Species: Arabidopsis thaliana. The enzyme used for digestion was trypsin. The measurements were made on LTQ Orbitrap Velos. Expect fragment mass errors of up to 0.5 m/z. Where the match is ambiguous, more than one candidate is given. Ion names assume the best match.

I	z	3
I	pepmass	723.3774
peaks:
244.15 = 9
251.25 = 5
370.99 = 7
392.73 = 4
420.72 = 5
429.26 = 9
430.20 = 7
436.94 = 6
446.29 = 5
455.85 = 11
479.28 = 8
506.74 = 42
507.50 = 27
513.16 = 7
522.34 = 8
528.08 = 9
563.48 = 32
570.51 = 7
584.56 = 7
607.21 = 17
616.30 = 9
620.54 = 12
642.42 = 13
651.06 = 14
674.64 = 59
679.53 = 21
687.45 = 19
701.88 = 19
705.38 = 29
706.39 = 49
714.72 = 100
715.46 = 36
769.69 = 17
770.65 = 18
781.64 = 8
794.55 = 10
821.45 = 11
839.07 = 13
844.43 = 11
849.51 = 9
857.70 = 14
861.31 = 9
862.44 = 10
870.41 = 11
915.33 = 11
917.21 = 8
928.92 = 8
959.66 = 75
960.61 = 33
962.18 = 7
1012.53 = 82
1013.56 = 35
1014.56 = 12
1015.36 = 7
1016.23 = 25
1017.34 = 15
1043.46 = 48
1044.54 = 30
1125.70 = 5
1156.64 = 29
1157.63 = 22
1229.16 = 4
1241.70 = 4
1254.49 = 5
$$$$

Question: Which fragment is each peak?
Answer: 244.15 is y2+ | 251.25 is b2+ | 429.26 is y4+ | 479.28 is b4+ | 506.74 is y9++ | 513.16 is b9-H2O++ | 522.34 is b9++ | 563.48 is y10++ | 607.21 is b5+ | 642.42 is y6+ | 674.64 is b18+++ | 781.64 is y14++ | 870.41 is b15++ | 915.33 is y8+ | 959.66 is y17++ | 1012.53 is y9+ | 1013.56 is y9+ 13C | 1016.23 is y18++ | 1043.46 is b9+ | 1044.54 is b9+ 13C | 1125.70 is y10+ | 1156.64 is b10+ | 1157.63 is b10+ 13C

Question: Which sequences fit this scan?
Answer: HIDLQYSADLPC(cam)INVGKPK
How sure: confident, 99%

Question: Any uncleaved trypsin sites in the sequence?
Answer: No missed sites.

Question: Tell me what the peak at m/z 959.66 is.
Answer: Assignment for m/z 959.66: y17++, i.e. the last 17 residues (DLQYSADLPCINVGKPK), charge 2+.